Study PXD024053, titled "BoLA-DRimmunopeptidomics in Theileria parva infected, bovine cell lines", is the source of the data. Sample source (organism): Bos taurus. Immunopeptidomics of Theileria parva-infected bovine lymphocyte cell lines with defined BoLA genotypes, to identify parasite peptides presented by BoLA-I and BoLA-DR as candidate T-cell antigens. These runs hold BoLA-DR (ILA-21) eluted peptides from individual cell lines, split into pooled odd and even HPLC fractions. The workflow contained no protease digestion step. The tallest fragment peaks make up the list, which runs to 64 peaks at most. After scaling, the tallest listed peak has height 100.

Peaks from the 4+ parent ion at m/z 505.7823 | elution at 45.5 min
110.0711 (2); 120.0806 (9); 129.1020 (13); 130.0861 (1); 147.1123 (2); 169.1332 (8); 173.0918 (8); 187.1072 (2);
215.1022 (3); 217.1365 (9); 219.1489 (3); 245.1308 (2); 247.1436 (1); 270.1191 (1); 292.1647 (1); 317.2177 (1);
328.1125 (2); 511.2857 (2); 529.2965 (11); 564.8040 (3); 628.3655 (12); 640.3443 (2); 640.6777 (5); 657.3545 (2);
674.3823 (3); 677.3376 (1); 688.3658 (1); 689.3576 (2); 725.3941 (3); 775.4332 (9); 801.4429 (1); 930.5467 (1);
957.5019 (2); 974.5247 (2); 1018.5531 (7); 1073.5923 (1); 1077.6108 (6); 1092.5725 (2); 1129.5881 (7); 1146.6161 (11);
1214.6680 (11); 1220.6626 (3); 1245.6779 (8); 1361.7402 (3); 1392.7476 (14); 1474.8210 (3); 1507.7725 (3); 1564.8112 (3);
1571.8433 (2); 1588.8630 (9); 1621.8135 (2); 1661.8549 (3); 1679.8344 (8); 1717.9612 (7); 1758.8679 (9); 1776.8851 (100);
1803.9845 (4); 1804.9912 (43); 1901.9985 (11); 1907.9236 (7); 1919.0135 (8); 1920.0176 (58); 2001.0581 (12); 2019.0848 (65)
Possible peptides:
* KAESLVFVQTDKPIYKPG - fairly confident
Modifications: none
Calculated mass: 2019.1041 Da
Measured neutral mass: 2019.100 Da
Order not fixed by the main ion series: K1-L5, T10-K12, P13-K16, P17-G18
Fragment assignments: 1392.7476 = y12+, 628.3655 = b6+, 529.2965 = b5+, 1146.6161 = y10+, 120.0806 = imm. F, 775.4332 = b7+, 1245.6779 = y11+, 173.0918 = y2+, 1129.5881 = y10-NH3+, 1018.5531 = y9+, 674.3823 = y6+, 564.8040 = y10-H2O++, 511.2857 = b5-H2O+, 657.3545 = y6-NH3+, 688.3658 = y12-NH3++
Probable co-eluting peptide: LMPDDFKAYSKIKVDNH/4 at m/z 506.01, with 245.1308 = b2+, 270.1191 = y2+, 725.3941 = y6+, 1564.8112 = y13+, 1679.8344 = y14+, 1776.8851 = y15+, 1907.9236 = y16+